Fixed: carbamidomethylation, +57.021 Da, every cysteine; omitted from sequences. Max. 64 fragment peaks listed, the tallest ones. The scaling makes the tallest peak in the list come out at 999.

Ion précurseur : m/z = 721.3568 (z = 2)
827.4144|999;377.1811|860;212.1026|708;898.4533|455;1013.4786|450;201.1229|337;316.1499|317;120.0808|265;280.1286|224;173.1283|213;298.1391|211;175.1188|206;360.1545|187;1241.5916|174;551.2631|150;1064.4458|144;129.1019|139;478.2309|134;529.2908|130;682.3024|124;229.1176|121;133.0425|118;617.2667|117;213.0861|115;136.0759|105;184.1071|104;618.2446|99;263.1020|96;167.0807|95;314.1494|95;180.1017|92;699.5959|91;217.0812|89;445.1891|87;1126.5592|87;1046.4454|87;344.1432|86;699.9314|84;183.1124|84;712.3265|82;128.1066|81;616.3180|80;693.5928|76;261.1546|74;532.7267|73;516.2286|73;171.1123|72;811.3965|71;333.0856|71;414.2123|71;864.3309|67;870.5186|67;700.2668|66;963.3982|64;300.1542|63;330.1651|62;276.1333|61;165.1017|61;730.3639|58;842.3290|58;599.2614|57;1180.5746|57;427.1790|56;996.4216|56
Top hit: VTDLDAPNSPAWR
Posterior probability: 99%
Modified residues: none
Chemical formula: C63H96N18O21
Theoretical neutral mass: 1440.6997 Da
Precursor mass error: -0.5 ppm
Intensity explained: 42%
Cleavages seen: 9 of 12
Measured neutral mass: 1440.699 Da
Marked peaks:
827.4144|999 y7;377.1811|860 n/a;212.1026|708 n/a;898.4533|455 y8;1013.4786|450 y9;201.1229|337 b2;316.1499|317 b3;120.0808|265 n/a;280.1286|224 n/a;173.1283|213 a2;298.1391|211 b3-H2O;175.1188|206 y1;360.1545|187 n/a;1241.5916|174 y11;551.2631|150 n/a;1064.4458|144 n/a;129.1019|139 n/a;478.2309|134 n/a;529.2908|130 y4;682.3024|124 n/a;229.1176|121 n/a;133.0425|118 n/a;617.2667|117 n/a;213.0861|115 n/a;136.0759|105 n/a;184.1071|104 n/a;618.2446|99 n/a;263.1020|96 n/a;167.0807|95 n/a;314.1494|95 n/a;180.1017|92 n/a;699.5959|91 n/a;217.0812|89 n/a;445.1891|87 int(TDLD);1126.5592|87 y10;1046.4454|87 n/a;344.1432|86 int(DLD);699.9314|84 n/a;183.1124|84 b2-H2O;712.3265|82 n/a;128.1066|81 n/a;616.3180|80 y5;693.5928|76 n/a;261.1546|74 n/a;532.7267|73 n/a;516.2286|73 n/a;171.1123|72 n/a;811.3965|71 n/a;333.0856|71 n/a;414.2123|71 y7²⁺;864.3309|67 n/a;870.5186|67 n/a;700.2668|66 n/a;963.3982|64 n/a;300.1542|63 int(LDA);330.1651|62 int(TDL);276.1333|61 n/a;165.1017|61 n/a;730.3639|58 y6;842.3290|58 n/a;599.2614|57 n/a;1180.5746|57 n/a;427.1790|56 n/a;996.4216|56 n/a

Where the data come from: The sample is from Homo sapiens. The study characterises the normal human urinary proteome and endogenous peptidome as a reference for biomarker discovery. Urine from six healthy individuals was separated by ultrafiltration into a protein fraction and an endogenous peptide fraction, which were each fractionated and analysed by LC-MS/MS in duplicate injections. Urine ultrafiltration separating proteins (retentate, digested) from endogenous peptides (filtrate); each fractionated into pooled fractions (3-5, 6, 7-9); LC-MS/MS on Q Exactive, duplicate injections. The method of fragmentation was HCD.